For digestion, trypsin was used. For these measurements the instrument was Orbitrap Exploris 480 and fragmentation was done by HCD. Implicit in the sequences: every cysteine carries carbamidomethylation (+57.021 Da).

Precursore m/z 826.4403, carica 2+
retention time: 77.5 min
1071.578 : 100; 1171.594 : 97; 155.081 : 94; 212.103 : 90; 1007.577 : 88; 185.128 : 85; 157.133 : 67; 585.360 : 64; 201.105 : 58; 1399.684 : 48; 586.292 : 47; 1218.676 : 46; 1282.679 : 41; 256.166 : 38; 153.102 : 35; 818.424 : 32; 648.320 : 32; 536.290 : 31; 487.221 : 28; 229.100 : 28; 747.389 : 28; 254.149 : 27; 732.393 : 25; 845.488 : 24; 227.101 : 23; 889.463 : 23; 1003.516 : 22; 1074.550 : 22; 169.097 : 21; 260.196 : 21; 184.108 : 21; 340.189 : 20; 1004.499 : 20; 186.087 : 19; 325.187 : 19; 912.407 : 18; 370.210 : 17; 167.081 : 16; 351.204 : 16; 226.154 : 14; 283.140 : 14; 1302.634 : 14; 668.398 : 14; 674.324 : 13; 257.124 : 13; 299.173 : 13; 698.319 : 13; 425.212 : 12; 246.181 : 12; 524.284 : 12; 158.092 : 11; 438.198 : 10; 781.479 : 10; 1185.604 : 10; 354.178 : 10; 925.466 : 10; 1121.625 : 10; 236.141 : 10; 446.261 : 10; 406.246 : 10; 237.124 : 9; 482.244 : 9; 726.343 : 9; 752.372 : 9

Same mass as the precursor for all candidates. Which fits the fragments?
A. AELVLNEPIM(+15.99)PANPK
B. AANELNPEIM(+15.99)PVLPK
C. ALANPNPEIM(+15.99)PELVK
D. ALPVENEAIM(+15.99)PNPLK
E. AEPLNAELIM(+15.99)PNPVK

C, namely ALANPNPEIM(+15.99)PELVK. Matched b and y ions per candidate: 0 for A, 1 for B, 11 for C, 2 for D and 1 for E.

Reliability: 99%
Fragment ions:
| m/z | ion |
|---|---|
| 157.133 | a2+ |
| 185.128 | b2+ |
| 246.181 | y2+ |
| 256.166 | b3+ |
| 283.140 | internal ANP |
| 299.173 | internal LAN |
| 340.189 | internal PEI |
| 370.210 | b4+ |
| 438.198 | internal PNPE |
| 487.221 | internal PEIM(+15.99) |
| 536.290 | y9++ |
| 585.360 | y5+ |
| 668.398 | y6-CH4SO+ |
| 698.319 | internal PNPEIM(+15.99) |
| 732.393 | y6+ |
| 781.479 | y7-CH4SO+ |
| 845.488 | y7+ |
| 1003.516 | b10-CH4SO+ |
| 1007.577 | y9-CH4SO+ |
| 1071.578 | y9+ |
| 1121.625 | y10-CH4SO+ |
| 1185.604 | y10+ |
| 1218.676 | y11-CH4SO+ |
| 1282.679 | y11+ |